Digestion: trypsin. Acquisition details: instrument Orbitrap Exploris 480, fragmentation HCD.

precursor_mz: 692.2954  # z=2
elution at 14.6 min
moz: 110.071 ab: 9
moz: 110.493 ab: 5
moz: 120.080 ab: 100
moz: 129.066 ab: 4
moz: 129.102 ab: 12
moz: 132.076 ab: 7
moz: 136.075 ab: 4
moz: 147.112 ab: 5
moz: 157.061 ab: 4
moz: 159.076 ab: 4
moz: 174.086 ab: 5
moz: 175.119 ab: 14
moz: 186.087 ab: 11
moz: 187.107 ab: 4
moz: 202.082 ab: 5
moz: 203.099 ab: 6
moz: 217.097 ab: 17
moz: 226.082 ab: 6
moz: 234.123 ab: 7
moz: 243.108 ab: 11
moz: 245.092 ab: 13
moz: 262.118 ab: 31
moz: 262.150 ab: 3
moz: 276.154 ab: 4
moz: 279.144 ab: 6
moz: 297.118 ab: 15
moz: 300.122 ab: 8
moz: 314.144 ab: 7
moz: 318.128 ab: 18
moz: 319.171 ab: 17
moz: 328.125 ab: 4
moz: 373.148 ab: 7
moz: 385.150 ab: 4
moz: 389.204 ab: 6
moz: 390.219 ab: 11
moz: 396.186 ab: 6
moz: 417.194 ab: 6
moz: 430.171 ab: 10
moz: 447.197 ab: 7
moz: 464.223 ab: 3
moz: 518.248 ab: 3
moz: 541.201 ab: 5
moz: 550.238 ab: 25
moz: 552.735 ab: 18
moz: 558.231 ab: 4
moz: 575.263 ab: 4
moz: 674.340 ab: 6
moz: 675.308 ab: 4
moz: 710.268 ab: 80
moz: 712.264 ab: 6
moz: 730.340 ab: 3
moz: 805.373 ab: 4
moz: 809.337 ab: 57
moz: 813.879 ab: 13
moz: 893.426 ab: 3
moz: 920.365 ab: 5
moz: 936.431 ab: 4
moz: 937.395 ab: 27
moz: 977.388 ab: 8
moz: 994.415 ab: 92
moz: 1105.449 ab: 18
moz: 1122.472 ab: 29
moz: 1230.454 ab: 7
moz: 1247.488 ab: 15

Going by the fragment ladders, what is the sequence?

The precursor is at m/z 692.2954, its charge is 2+, and its neutral mass is 1382.576 Da.

y ladder, read from the C-terminal end, beginning with water plus a proton (19.018):
y1 175.119: +156.101 = R
y2 262.150: +87.031 = S
y3 319.171: +57.021 = G
y5 550.238: +231.067 = perhaps A + C(+57.02) (order unknown)
y6 710.268: +160.030 = C(+57.02)
y7 809.337: +99.069 = V
y8 937.395: +128.058 = Q
y9 994.415: +57.020 = G
y10 1122.472: +128.057 = Q
End of the y ladder to MH+: 261.11 = perhaps F + N (order unknown)

Here is the b series, read from the N-terminus and starting from a proton (1.007):
b2 262.118: +261.111 = perhaps F + N (order unknown)
b4 447.197: +185.079 = perhaps A + N, or G + Q (order unknown)

These steps get as far as <261.111>QGQVC(+57.02)<231.067>GSR, leaving the gaps open.

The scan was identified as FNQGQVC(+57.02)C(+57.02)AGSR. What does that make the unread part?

The gap of 261.111 is FN, calculated 261.111.
The gap of 231.067 is C(+57.02)A, calculated 231.068.
The whole peptide comes to 1382.582 Da, against 1382.576 measured.

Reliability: 99%
Explained peaks:
175.12,y(1)
262.15,y(2)
319.17,y(3)
550.24,y(5)
710.27,y(6)
809.34,y(7)
937.40,y(8)
994.42,y(9)
1122.47,y(10)
262.12,b(2)
447.20,b(4)
920.37,y(8)-NH3
977.39,y(9)-NH3
1105.45,y(10)-NH3
552.74,y(10)-H2O++
245.09,b(2)-NH3
373.15,b(3)-NH3
430.17,b(4)-NH3
558.23,b(5)-NH3
234.12,a(2)
129.07,AG internal
186.09,QG internal
243.11,NQ internal
314.14,QGQ internal
120.08,Imm-F